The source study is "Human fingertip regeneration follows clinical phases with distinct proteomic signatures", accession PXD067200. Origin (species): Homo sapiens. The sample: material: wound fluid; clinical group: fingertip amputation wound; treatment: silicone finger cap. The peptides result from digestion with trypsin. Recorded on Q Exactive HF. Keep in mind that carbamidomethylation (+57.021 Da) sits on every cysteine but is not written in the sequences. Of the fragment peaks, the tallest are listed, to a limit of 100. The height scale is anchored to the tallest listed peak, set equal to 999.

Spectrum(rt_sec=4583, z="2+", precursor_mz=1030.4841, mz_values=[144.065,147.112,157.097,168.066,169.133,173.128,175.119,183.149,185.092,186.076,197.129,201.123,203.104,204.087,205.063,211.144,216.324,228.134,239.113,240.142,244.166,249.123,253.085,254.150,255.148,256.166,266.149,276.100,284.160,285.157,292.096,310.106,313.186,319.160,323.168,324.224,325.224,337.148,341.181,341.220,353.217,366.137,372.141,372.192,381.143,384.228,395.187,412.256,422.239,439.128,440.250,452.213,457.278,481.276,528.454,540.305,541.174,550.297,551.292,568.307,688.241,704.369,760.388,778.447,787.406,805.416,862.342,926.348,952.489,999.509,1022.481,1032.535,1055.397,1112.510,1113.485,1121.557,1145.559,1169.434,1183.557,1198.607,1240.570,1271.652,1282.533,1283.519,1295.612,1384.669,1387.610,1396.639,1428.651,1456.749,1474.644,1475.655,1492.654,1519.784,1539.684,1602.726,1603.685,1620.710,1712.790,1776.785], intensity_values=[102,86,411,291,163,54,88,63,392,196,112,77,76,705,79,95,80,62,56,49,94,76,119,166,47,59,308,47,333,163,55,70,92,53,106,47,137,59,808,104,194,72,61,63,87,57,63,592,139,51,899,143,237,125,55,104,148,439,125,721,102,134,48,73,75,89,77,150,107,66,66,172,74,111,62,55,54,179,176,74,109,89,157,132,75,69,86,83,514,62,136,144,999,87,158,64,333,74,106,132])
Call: SPVGVQPILNEHTFCAGM(+15.99)S (0.99)
Chemical formula: C88H138N24O29S2
Intensity explained: 64%
Neutral mass: 2058.954 Da
Order not fixed by the main ion series: S1-P2, P7-I8, H12-T13, M18-S19
Interpreted peaks: a2 = 157.097; int(PV-CO) = 169.133; int(PI-CO) = 183.149; b2 = 185.092; int(PV) = 197.129; int(GM(+15.99)) = 205.063; int(PI) = 211.144; int(VQ) = 228.134; int(HT) = 239.113; int(TF) = 249.123; y2 = 253.085; int(PVG) = 254.150; a3 = 256.166; b3-H2O = 266.149; int(AGM(+15.99)) = 276.100; b3 = 284.160; int(GVQ) = 285.157; y3-H2O = 292.096; y3 = 310.106; a4 = 313.186; b4-H2O = 323.168; b4 = 341.181; int(ILN) = 341.220; int(PVGV) = 353.217; y4 = 381.143; a5 = 412.256; b5-H2O = 422.239; b5 = 440.250; int(PVGVQ) = 481.276; y5 = 541.174; b6-H2O = 550.297; b6 = 568.307; y6 = 688.241; int(PILNEH) = 704.369; b8 = 778.447; y8 = 926.348; y9 = 1055.397; y10 = 1169.434; y13-CH4SO = 1428.651; y13-H2O = 1474.644; y13-H2O iso1 = 1475.655; y13 = 1492.654; b14 = 1519.784; y14-NH3 = 1603.685; y14 = 1620.710